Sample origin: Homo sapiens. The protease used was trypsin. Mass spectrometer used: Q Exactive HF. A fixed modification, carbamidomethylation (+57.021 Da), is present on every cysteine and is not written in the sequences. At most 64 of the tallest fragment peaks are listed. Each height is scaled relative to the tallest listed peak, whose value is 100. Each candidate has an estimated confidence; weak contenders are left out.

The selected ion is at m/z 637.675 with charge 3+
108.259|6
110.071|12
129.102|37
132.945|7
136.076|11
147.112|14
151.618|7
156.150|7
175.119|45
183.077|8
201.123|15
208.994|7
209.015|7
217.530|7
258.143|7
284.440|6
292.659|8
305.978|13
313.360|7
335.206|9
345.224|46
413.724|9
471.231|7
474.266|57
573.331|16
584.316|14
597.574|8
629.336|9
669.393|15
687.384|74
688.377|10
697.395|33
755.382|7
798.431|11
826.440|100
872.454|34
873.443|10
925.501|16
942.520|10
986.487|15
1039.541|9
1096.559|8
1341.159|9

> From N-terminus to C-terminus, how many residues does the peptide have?
17 amino acid residues.

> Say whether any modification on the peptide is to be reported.
No, none.

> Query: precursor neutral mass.
1910.003 Da, obtained as 3 × (m/z − 1.00728).

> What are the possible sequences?
1. AQDRLIEVNGQNVEGLR (high, 99%)

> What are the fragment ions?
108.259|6 ?
110.071|12 ?
129.102|37 ?
132.945|7 ?
136.076|11 ?
147.112|14 ?
151.618|7 ?
156.150|7 ?
175.119|45 y1
183.077|8 b2-NH3
201.123|15 ?
208.994|7 ?
209.015|7 ?
217.530|7 ?
258.143|7 ?
284.440|6 ?
292.659|8 b5^2
305.978|13 ?
313.360|7 ?
335.206|9 ?
345.224|46 y3
413.724|9 b7^2
471.231|7 b4
474.266|57 y4
573.331|16 y5
584.316|14 b5
597.574|8 ?
629.336|9 ?
669.393|15 ?
687.384|74 y6
688.377|10 ?
697.395|33 b6
755.382|7 ?
798.431|11 ?
826.440|100 b7
872.454|34 y8
873.443|10 ?
925.501|16 b8
942.520|10 ?
986.487|15 y9
1039.541|9 b9
1096.559|8 b10
1341.159|9 ?

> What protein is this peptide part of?
Na(+)/H(+) exchange regulatory cofactor NHE-RF2 (NHERF2, Q15599), residues 192 to 208.

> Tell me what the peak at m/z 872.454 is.
It is y8 at m/z 872.454: the last 8 residues (GQNVEGLR), charge 1+.